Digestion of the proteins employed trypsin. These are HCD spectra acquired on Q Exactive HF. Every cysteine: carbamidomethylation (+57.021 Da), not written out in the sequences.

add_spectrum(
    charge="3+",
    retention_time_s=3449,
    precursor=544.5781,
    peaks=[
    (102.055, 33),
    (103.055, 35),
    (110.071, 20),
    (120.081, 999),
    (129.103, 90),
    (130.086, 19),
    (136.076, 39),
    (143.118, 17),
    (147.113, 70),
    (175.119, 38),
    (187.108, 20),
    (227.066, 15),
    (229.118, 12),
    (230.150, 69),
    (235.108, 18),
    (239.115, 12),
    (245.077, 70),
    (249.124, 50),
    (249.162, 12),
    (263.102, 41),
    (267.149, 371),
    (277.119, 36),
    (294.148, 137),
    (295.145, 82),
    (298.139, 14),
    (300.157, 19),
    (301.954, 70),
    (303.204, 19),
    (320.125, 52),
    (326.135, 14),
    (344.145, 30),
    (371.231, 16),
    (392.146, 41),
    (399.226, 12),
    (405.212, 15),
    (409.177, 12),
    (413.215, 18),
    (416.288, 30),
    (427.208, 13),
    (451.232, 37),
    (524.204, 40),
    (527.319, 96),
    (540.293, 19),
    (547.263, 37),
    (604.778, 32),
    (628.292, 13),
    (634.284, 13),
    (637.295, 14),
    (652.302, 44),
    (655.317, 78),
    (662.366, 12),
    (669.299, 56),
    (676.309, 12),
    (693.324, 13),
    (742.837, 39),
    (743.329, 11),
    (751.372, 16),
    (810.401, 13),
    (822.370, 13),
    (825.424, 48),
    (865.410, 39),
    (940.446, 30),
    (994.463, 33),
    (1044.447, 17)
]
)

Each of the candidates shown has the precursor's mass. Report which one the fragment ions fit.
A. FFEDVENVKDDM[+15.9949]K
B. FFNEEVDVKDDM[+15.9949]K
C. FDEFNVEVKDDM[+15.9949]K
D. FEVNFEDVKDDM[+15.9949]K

Answer: A
b and y ions matched in the spectrum: 13 for A, 9 for B, 10 for C and 9 for D.

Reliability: 0.99
Ion assignments: 147.113 is y1, 294.148 is y2, 409.177 is y3, 524.204 is y4, 652.302 is y5, 751.372 is y6, 865.410 is y7, 994.463 is y8, 547.263 is y9^2, 604.778 is y10^2, 669.299 is y11^2, 742.837 is y12^2, 295.145 is b2, 129.103 is y1-H2O, 130.086 is y1-NH3, 230.150 is y2-CH4SO, 277.119 is y2-NH3, 392.146 is y3-NH3, 634.284 is y5-H2O, 267.149 is a2, 227.066 is int ED-H2O, 229.118 is int VE, 245.077 is int ED, 326.135 is int EDV-H2O, 344.145 is int EDV, 102.055 is immonium E, 120.081 is immonium F
Further peaks fit a co-eluting peptide: FDGIDLHDR (2+, m/z 544.26): 175.119 is y1, 263.102 is b2, 320.125 is b3, 427.208 is y3, 540.293 is y4, 655.317 is y5, 825.424 is y7, 940.446 is y8